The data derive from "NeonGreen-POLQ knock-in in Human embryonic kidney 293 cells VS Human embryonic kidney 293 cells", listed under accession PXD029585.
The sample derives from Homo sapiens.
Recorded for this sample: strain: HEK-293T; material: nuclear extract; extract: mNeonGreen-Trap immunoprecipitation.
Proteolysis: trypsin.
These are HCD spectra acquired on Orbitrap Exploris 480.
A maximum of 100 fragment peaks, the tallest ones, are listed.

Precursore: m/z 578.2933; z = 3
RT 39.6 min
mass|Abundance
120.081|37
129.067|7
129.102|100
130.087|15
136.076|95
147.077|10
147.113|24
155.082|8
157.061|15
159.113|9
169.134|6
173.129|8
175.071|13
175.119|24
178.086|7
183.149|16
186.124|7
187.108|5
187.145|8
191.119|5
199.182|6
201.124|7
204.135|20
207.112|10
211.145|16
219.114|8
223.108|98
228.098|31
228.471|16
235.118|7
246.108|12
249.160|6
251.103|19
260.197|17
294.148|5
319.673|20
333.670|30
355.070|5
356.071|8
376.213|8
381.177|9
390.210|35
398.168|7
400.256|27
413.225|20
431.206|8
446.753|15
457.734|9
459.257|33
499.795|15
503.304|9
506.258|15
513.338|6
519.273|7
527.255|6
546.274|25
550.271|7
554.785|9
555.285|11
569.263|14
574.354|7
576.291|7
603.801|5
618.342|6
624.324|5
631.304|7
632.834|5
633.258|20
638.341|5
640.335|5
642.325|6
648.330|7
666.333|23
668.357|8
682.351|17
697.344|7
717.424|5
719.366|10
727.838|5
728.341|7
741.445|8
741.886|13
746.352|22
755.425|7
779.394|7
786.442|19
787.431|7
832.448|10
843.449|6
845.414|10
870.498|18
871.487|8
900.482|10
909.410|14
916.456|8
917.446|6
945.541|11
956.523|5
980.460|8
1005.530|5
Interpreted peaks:
ion	m/z
y1 +K	147.113
y2 +L	260.197
y5 +AKD	574.354
y7 +PD	786.442
y8 +N	900.482
y9^2 +H	519.273
y10^2 +N	576.291
y11^2 +I	632.834
y12^2 +A	668.357
y13^2 +F	741.886
b2 +SY	251.103
b3 +F	398.168
y1-H2O	129.102
y1-NH3	130.087
y11-NH3^2	624.324
b13-H2O^2	728.341
a2	223.108
internal-PDAKDL	640.335
imm(F)	120.081
imm(Y)	136.076
Sequence: SYFAINHNPDAKDLK 0.99
Modified residues: none
Chemical formula: C78H117N21O24
Matched intensity: 35%
Order not shown by the fragments: S1-Y2, P9-D10, A11-D13